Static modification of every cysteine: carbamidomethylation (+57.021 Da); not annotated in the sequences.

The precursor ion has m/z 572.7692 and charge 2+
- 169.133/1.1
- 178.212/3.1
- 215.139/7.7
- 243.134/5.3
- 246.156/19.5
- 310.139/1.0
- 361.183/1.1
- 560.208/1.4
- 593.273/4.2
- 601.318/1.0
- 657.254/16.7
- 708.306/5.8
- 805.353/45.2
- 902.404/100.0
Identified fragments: 215.139 (a(2)), 243.134 (b(2)), 246.156 (y(2)), 310.139 (int. PPD), 361.183 (y(3)), 593.273 (y(5)), 657.254 (int. PPDTMD), 708.306 (y(6)), 805.353 (y(7)), 902.404 (y(8))
Best hit: LEPPDTMDAR
ID confidence: 0.99
Mods: none
Molecular formula: C47H77N13O18S
Backbone bonds with an ion: 6 of 9
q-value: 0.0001
Observed mass: 1143.524 Da
Stretches of unproven order: L1-E2, T6-M7, A9-R10

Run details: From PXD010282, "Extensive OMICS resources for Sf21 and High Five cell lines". Species in the dataset: Spodoptera frugiperda and Trichoplusia ni. Sample conditions: strain: High Five; material: cells; extract: tryptic peptides, high pH reversed-phase prefractionated; method: MaxQuant Andromeda peak list, HCD FTMS. The peptides come from proteins digested with trypsin. Peaks come from MaxQuant's processed lists, in which most multiply charged fragments are given as 1+.